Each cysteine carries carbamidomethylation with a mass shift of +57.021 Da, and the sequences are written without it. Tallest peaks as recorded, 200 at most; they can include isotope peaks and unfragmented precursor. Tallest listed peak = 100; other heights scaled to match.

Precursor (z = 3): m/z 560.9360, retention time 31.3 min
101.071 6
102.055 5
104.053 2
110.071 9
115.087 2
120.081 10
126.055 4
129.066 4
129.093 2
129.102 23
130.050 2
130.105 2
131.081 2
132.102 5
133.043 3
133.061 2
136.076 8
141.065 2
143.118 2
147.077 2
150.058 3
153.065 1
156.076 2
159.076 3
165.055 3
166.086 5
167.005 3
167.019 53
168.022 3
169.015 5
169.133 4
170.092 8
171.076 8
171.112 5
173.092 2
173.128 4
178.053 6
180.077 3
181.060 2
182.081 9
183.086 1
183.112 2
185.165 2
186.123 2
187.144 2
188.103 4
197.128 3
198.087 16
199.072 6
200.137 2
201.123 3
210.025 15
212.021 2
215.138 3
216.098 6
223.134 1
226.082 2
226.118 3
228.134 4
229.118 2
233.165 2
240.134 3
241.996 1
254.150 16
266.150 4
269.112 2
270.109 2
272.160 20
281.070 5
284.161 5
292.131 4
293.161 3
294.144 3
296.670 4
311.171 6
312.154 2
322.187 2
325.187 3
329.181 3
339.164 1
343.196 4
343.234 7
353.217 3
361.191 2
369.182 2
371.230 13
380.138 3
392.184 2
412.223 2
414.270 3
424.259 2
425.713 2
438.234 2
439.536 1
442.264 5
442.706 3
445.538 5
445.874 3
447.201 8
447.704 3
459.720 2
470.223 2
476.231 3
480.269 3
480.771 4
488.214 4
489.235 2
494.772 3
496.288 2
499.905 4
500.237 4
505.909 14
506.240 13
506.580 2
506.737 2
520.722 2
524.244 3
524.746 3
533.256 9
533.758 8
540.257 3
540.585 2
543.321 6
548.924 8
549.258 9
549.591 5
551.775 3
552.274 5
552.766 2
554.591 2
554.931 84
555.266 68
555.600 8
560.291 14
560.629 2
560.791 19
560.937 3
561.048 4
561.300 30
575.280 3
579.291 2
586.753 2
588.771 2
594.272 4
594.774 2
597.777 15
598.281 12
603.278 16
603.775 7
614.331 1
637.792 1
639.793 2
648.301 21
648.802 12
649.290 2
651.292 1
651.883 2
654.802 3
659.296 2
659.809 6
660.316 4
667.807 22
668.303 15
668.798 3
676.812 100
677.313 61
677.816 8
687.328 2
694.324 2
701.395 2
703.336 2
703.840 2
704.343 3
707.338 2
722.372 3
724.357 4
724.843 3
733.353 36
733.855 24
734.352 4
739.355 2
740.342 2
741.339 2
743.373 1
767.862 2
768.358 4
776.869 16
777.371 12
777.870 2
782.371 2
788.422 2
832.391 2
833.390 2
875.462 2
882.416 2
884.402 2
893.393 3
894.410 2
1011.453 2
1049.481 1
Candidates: {"QSIGTENTEENRRF": 0.99}
Modified residues: none; Chemical formula: C68H109N23O27; Precursor error: -0.1 ppm; Matched intensity: 53%; Protein match: Fructose-bisphosphate aldolase A (ALDOA, P04075); Taxon: Homo sapiens
Fragment assignments: 166.09 -> y1, 322.19 -> y2, 296.67 -> y4^2, 361.19 -> y5^2, 425.71 -> y6^2, 476.23 -> y7^2, 533.26 -> y8^2, 597.78 -> y9^2, 648.30 -> y10^2, 676.81 -> y11^2, 733.35 -> y12^2, 489.24 -> y12^3, 776.87 -> y13^2, 216.10 -> b2, 329.18 -> b3, 704.34 -> y5-NH3, 833.39 -> y6-NH3, 588.77 -> y9-H2O^2, 639.79 -> y10-NH3^2, 667.81 -> y11-H2O^2, 724.84 -> y12-NH3^2, 767.86 -> y13-H2O^2, 768.36 -> y13-NH3^2, 198.09 -> b2-H2O, 199.07 -> b2-NH3, 311.17 -> b3-H2O, 312.15 -> b3-NH3, 470.22 -> b5-NH3, 101.07 -> a1, 188.10 -> a2, 554.93 -> precursor-H2O^3, 560.94 -> precursor^3, 131.08 -> GT-CO internal, 141.07 -> GT-H2O internal, 143.12 -> IG-CO internal, 159.08 -> GT internal, 171.11 -> IG internal, 173.13 -> SI-CO internal, 183.11 -> SI-H2O internal, 201.12 -> SI internal, 254.15 -> IGT-H2O internal, 272.16 -> IGT internal, 102.06 -> imm. E, 120.08 -> imm. F, 533.76 -> y8^2 M+1, 555.27 -> precursor-H2O^3 M+1, 555.60 -> precursor-H2O^3 M+2, 598.28 -> y9^2 M+1, 648.80 -> y10^2 M+1, 668.30 -> y11-H2O^2 M+1, 677.31 -> y11^2 M+1, 677.82 -> y11^2 M+2, 733.86 -> y12^2 M+1, 734.35 -> y12^2 M+2, 777.37 -> y13^2 M+1, 777.87 -> y13^2 M+2

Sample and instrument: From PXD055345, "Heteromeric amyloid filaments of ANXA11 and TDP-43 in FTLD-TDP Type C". This sample is of Homo sapiens origin. Sample details: material: prefrontal cortex, sarkosyl-insoluble filament extract; clinical group: FTLD-TDP type C; extract: sarkosyl-insoluble, chymotrypsin digest; fraction: 1. Proteolysis was carried out with chymotrypsin. Instrument used: Q Exactive Plus. Fragmentation used: HCD.